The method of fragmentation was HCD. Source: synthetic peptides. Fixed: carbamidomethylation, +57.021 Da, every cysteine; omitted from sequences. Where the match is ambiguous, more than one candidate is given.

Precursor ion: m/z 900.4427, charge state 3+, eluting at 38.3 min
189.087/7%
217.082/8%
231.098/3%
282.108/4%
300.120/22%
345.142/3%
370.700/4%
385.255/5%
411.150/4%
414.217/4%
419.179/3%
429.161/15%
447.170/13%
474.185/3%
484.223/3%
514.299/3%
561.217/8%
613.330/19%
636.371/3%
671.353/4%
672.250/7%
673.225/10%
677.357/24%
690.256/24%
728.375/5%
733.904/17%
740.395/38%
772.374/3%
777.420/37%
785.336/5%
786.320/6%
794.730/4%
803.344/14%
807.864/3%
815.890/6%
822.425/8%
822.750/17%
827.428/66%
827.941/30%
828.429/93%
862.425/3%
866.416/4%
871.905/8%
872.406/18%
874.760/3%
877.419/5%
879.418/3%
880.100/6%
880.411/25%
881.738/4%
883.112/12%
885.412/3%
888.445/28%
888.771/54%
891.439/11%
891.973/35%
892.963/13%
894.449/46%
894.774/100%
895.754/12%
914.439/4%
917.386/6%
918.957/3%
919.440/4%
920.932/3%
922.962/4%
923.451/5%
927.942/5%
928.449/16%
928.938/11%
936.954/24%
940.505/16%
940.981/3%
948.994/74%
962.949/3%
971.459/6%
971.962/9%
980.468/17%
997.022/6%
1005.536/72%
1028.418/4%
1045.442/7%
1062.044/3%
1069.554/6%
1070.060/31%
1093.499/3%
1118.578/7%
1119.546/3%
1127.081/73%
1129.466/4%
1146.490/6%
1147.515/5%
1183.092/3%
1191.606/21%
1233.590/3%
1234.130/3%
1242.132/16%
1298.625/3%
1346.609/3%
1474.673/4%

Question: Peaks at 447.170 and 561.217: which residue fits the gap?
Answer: Gap of 114.047 observed, consistent with residue mass 114.043 for asparagine (N).

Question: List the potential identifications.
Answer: DTTENELNQTSLQREISPEEPLR (99%)

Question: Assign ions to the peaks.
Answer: 189.087 a(2); 217.082 b(2); 231.098 int. TE; 300.120 b(3)-H2O; 345.142 int. TEN; 370.700 y(6) 2+; 385.255 y(3); 414.217 y(7) 2+; 419.179 a(4); 429.161 b(4)-H2O; 447.170 b(4); 474.185 int. TENE; 514.299 y(4); 561.217 b(5); 613.330 y(10) 2+; 672.250 b(6)-H2O; 673.225 b(6)-NH3; 677.357 y(11) 2+; 690.256 b(6); 733.904 y(12) 2+; 740.395 y(6); 777.420 y(13) 2+; 785.336 b(7)-H2O; 786.320 b(7)-NH3; 803.344 b(7); 815.890 b(14) 2+; 827.428 y(7); 827.941 y(14) 2+; 871.905 b(15)-NH3 2+; 880.411 b(15) 2+; 891.973 y(15) 2+; 894.449 parent-H2O 3+; 894.774 parent-NH3 3+; 917.386 b(8); 927.942 b(16)-H2O 2+; 928.449 b(16)-NH3 2+; 936.954 b(16) 2+; 940.505 y(8); 948.994 y(16) 2+; 971.459 b(17)-H2O 2+; 971.962 b(17)-NH3 2+; 980.468 b(17) 2+; 997.022 y(17)-NH3 2+; 1005.536 y(17) 2+; 1028.418 b(9)-NH3; 1045.442 b(9); 1069.554 y(9); 1070.060 y(18) 2+; 1118.578 y(19)-NH3 2+; 1127.081 y(19) 2+; 1129.466 b(10)-NH3; 1146.490 b(10); 1183.092 y(20)-NH3 2+; 1191.606 y(20) 2+; 1242.132 y(21) 2+; 1346.609 b(12); 1474.673 b(13)

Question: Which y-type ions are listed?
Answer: y3, y4, y6, y7, y8, y9, y10, y11, y12, y13, y14, y15, y16, y17, y18, y19, y20 and y21.

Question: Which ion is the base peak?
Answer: The peak at m/z 894.774 is parent-NH3 3+: the whole peptide after loss of ammonia.